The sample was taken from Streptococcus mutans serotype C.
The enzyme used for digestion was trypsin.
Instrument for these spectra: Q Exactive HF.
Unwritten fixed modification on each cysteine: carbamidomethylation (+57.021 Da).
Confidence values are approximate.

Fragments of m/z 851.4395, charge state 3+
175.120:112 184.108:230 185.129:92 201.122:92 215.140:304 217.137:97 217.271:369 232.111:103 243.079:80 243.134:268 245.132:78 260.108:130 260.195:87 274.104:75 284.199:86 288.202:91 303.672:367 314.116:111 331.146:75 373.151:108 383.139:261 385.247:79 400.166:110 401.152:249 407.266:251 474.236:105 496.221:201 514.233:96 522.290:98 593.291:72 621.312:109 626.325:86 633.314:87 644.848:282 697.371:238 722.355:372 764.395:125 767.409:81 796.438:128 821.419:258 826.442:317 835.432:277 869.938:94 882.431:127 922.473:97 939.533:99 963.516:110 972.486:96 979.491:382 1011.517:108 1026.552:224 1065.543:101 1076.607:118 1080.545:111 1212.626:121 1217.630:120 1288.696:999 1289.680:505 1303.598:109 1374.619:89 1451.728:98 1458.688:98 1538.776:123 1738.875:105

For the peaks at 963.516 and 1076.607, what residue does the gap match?
The residue matching the gap of 113.091 is leucine or isoleucine (L/I), residue mass 113.084.

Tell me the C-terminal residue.
K (lysine).

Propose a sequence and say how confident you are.
- QMASILAVAESYPDLKANQN(+0.98)FLK (prob. 0.95)

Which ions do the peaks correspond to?
y2 at 260.195 | y3 at 407.266 | y4 at 522.290 | y6 at 764.395 | y7 at 835.432 | y8 at 963.516 | y9 at 1076.607 | y11 at 1288.696 | y11++ at 644.848 | y12 at 1451.728 | y13 at 1538.776 | y15 at 1738.875 | y15++ at 869.938 | y18++ at 1011.517 | y22++ at 1212.626 | b2 at 260.108 | b3 at 331.146 | y5-NH3 at 633.314 | b2-NH3 at 243.079 | b3-NH3 at 314.116 | b4-H2O at 400.166 | b4-NH3 at 401.152 | b5-NH3 at 514.233 | b6-H2O at 626.325 | b7-H2O at 697.371 | b8-H2O at 796.438 | b14-H2O at 1458.688 | a2 at 232.111 | int LA at 185.129 | int SI at 201.122 | int LAV at 284.199

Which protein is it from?
LemA family protein (lemA, Q93D94), residues 96 to 118.